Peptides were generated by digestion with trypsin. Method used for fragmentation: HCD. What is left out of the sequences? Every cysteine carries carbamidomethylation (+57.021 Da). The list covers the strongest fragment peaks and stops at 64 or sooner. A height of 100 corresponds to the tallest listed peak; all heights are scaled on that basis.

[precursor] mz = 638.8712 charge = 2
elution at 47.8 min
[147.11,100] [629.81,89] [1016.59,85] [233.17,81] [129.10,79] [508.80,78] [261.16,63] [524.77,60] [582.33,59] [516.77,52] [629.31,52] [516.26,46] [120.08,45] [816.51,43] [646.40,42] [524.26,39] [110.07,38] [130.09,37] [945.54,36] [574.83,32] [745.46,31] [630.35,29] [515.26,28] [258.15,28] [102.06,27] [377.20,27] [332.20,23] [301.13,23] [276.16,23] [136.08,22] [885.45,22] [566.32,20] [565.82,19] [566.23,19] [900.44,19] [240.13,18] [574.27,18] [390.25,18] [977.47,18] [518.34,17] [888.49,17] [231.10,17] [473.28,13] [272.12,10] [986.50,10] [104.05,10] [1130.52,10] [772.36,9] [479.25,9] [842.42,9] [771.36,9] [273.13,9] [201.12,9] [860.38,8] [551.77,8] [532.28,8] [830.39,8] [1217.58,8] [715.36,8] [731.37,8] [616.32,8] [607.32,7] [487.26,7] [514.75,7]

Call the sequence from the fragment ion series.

A neutral mass of 1275.728 Da follows from the precursor at m/z 638.8712 with charge 2+.

y series, read from the C-terminus, starting from water plus a proton (19.018):
y1 147.11: +128.09 = K
y3 390.25: +243.14 = a gap, perhaps D + K, or R + S
y4 518.34: +128.09 = K
y5 646.40: +128.06 = Q
y7 816.51: +170.11 = a gap, perhaps A + V, or G + L/I
y8 945.54: +129.03 = E
y9 1016.59: +71.05 = A
Delta mass, final y ion to intact peptide (MH+): 260.15 = a gap, perhaps F + L/I

Take a proton (1.007) as the start and read the b series from the N-terminus:
b2 261.16: +260.15 = a gap, perhaps F + L/I
b3 332.20: +71.04 = A
b5 532.28: +200.08 = a gap, perhaps A + E

Between the cleavages of b 532.28 and y 816.51, by the precursor mass: 71.05 = A
Between the cleavages of b 532.28 and y 646.40, by the precursor mass: 99.06 = V

Partial sequence: {260.15}AEAVQK{243.14}K.

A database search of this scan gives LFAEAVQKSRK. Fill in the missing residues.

260.15: LF, 260.152 by calculation
243.14: SR, 243.133 by calculation
Calculated mass 1275.730 Da; observed 1275.728 Da.

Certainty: 99%
Explained peaks:
* 102.06 = E immonium
* 120.08 = F immonium
* 129.10 = y1-H2O
* 130.09 = y1-NH3
* 147.11 = y1
* 233.17 = a2
* 261.16 = b2
* 272.12 = internal-AEA
* 332.20 = b3
* 390.25 = y3
* 473.28 = y8(2+)
* 479.25 = b9-NH3(2+)
* 508.80 = y9(2+)
* 518.34 = y4
* 532.28 = b5
* 565.82 = b10(2+)
* 566.32 = b10(2+) iso1
* 582.33 = y10(2+)
* 646.40 = y5
* 816.51 = y7
* 945.54 = y8
* 1016.59 = y9